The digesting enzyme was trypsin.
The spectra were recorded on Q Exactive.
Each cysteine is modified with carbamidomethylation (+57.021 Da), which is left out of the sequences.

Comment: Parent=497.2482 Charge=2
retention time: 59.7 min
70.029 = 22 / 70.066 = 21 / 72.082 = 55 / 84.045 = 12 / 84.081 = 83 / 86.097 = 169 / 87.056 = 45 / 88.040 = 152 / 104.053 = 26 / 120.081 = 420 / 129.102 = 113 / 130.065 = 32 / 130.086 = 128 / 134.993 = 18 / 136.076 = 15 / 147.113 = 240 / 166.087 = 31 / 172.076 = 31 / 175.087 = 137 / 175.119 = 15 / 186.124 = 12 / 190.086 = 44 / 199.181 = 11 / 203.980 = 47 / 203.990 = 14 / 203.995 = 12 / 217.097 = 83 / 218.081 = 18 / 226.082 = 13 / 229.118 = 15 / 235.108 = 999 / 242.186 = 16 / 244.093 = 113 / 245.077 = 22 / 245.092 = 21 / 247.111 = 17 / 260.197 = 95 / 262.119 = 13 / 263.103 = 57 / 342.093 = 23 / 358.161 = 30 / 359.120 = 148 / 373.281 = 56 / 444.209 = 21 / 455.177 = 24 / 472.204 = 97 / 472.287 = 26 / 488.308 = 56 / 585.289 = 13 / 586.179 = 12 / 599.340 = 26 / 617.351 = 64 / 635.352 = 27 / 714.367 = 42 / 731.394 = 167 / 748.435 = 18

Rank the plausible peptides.
1. DFNEDLIK (prob. 99%)

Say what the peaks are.
84.045 imm E-H2O, 84.081 imm K-NH3, 86.097 imm L/I, 87.056 imm N, 88.040 a1, 120.081 imm F, 129.102 y1-H2O, 130.086 y1-NH3, 147.113 y1, 226.082 int. NE-H2O, 229.118 int. DL, 235.108 a2, 242.186 y2-H2O, 244.093 int. NE, 245.077 int. ED, 245.092 b2-H2O, 260.197 y2, 262.119 int. FN, 263.103 b2, 358.161 int. EDL, 359.120 int. NED, 373.281 y3, 472.204 int. NEDL, 488.308 y4, 599.340 y5-H2O, 617.351 y5, 714.367 y6-NH3, 731.394 y6